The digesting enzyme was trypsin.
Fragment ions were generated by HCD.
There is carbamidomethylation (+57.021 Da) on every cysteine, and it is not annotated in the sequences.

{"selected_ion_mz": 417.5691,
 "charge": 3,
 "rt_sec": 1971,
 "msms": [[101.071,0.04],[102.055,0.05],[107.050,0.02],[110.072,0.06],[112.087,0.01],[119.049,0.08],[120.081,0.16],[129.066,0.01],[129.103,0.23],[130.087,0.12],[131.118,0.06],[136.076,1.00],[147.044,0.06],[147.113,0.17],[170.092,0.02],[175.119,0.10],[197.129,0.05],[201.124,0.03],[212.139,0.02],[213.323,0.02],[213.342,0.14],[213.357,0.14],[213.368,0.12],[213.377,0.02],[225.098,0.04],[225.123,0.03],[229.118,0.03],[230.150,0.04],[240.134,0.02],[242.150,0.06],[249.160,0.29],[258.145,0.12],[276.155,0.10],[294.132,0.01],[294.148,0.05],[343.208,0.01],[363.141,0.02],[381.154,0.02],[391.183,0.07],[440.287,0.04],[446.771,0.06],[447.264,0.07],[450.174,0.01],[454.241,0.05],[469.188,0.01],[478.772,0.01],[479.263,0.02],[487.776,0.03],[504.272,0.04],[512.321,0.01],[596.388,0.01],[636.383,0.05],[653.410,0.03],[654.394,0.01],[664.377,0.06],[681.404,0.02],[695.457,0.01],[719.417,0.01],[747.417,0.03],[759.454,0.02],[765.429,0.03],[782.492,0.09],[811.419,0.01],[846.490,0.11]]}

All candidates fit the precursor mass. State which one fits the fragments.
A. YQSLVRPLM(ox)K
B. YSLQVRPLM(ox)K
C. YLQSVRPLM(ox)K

Best fit: C
How many b and y ions match? 4 for A, 4 for B and 6 for C.

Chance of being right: 99%
Identified fragments: 101.07 imm Q; 112.09 imm R-NH3; 129.10 y_1-H2O; 130.09 y_1-NH3; 136.08 imm Y; 147.11 y_1; 230.15 y_2-CH4SO; 242.15 internal LQ; 249.16 a_2; 294.15 y_2; 343.21 internal SVR; 440.29 y_4-CH4SO; 478.77 y_8-H2O++; 479.26 y_8-NH3++; 487.78 y_8++; 596.39 y_5-CH4SO; 695.46 y_6-CH4SO; 719.42 a_6; 747.42 b_6; 759.45 y_6; 782.49 y_7-CH4SO; 846.49 y_7